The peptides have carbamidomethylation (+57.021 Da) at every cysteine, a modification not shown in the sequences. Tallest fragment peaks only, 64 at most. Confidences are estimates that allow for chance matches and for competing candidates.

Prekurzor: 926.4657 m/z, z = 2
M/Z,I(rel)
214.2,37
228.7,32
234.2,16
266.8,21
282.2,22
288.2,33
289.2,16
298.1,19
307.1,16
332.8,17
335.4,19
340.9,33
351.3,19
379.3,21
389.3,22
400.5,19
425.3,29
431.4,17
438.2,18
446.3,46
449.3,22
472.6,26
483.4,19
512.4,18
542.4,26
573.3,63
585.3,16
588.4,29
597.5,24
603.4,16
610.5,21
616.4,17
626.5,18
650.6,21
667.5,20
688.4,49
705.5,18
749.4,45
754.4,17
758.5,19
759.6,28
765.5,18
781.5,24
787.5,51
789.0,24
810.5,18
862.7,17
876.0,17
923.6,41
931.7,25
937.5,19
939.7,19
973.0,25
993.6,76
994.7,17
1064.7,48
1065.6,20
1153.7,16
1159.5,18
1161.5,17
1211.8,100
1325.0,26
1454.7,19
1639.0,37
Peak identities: y11 = 1211.8 | y9 = 993.6 | y5 = 573.3 | y6 = 688.4 | y10 = 1064.7 | y15 = 1639.0 | b2 = 214.2 | y2 = 288.2 | y7 = 759.6 | y12 = 1325.0 | y10 13C = 1065.6 | b4 = 400.5 | y9 13C = 994.7
Ranked matches:
#1 NVADQLFAAYAN(deam)GLDLR (98%)
Chemical formula: C82H126N22O27 | Calculated monoisotopic mass: 1850.9163 Da | Explained intensity: 33% | Backbone bonds with an ion: 10 of 16 | Protein match: V-type ATP synthase beta chain (atpB, Q9RWG7) | Protein positions: 370-386 | Taxon: Deinococcus radiodurans | Measured neutral mass: 1850.917 Da | Residues the ladder does not order: N1-V2, A3-D4, A9-Y10, G13-D15, L16-R17

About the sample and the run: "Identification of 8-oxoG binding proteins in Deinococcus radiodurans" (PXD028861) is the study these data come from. Species sampled: Deinococcus radiodurans R1 = ATCC 13939 = DSM 20539. Sample details: strain: R1 (ATCC 13939); material: whole-cell lysate; genotype: wild type; treatment: 8-oxoG-modified RNA bait; medium: TGY; time: harvested at OD600 0.8; extract: RNA affinity pull-down eluate. Protease: trypsin. Fragmentation used: HCD. Fragments were measured at unit resolution, so match them within 0.5 m/z.